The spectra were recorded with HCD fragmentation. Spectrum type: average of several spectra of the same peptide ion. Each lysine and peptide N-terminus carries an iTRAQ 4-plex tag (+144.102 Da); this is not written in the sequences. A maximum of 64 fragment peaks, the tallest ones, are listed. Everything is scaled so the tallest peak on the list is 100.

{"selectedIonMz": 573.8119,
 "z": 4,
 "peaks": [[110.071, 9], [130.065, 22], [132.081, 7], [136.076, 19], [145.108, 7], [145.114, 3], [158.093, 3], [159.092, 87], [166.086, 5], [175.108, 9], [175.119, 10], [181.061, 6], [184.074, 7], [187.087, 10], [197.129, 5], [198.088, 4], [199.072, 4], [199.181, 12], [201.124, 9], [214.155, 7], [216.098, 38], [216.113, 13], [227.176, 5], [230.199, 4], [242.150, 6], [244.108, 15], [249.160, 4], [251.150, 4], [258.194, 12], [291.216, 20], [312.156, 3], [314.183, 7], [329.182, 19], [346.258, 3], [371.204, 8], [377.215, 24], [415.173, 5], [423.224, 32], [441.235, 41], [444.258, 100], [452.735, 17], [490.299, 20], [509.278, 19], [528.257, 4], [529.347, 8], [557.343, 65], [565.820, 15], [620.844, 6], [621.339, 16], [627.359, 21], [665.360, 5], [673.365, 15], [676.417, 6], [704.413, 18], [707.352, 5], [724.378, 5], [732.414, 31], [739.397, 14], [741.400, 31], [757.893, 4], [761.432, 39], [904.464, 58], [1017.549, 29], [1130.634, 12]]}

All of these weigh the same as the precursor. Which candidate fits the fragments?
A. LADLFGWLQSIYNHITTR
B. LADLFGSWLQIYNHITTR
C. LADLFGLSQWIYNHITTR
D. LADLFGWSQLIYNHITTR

Choice D, LADLFGWSQLIYNHITTR. For the b and y ions, the match counts are 17 for A, 16 for B, 16 for C and 19 for D.

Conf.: 0.99
Fragment matches:
110.071	imm(H)
136.076	imm(Y)
145.108	whole tag
158.093	y1-17
159.092	imm(W)
175.119	y1
198.088	int SQ-18
199.181	int LI-28
214.155	int QL-28
216.098	int SQ
216.113	int GW-28
227.176	int LI
230.199	a1
242.150	int QL
244.108	int GW
251.150	int HI
258.194	b1
314.183	y5^2+
329.182	int SQL
371.204	y6^2+
377.215	y3
415.173	int YNH
444.258	b3
452.735	y7^2+
490.299	y4
509.278	y8^2+
528.257	int IYNH
529.347	a4
557.343	b4
565.820	y9^2+
620.844	y10-18^2+
621.339	y10-17^2+
627.359	y5
673.365	y11^2+
676.417	a5
704.413	b5
724.378	y6-17
741.400	y6
757.893	y12-17^2+
761.432	b6
904.464	y7
1017.549	y8
1130.634	y9